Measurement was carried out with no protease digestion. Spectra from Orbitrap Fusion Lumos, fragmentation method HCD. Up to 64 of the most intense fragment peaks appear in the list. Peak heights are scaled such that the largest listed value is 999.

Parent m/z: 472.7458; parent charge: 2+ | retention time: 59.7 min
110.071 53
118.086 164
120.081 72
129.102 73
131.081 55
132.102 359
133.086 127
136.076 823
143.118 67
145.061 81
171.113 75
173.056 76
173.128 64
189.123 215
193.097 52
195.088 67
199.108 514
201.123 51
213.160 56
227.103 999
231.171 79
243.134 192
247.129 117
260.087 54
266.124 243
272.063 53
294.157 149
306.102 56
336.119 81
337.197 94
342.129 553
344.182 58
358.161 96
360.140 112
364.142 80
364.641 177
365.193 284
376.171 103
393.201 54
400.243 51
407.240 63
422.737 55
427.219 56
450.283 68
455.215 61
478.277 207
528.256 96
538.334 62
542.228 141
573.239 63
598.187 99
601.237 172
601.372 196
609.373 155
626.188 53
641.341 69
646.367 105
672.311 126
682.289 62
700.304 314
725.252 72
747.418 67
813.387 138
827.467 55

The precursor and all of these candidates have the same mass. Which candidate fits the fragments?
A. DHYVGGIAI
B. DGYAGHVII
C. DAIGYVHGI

B
Matched b and y ions stand at 2 for A, 8 for B and 3 for C.

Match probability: 0.99
Ions assigned: 110.071 = H immonium | 132.102 = y1 | 136.076 = Y immonium | 145.061 = a2 | 173.056 = b2 | 266.124 = internal AGH | 294.157 = internal GHV | 336.119 = b3 | 365.193 = internal AGHV | 407.240 = internal GHVI | 538.334 = y5 | 573.239 = a6 | 601.237 = b6 | 609.373 = y6 | 672.311 = a7 | 682.289 = b7-H2O | 700.304 = b7 | 813.387 = b8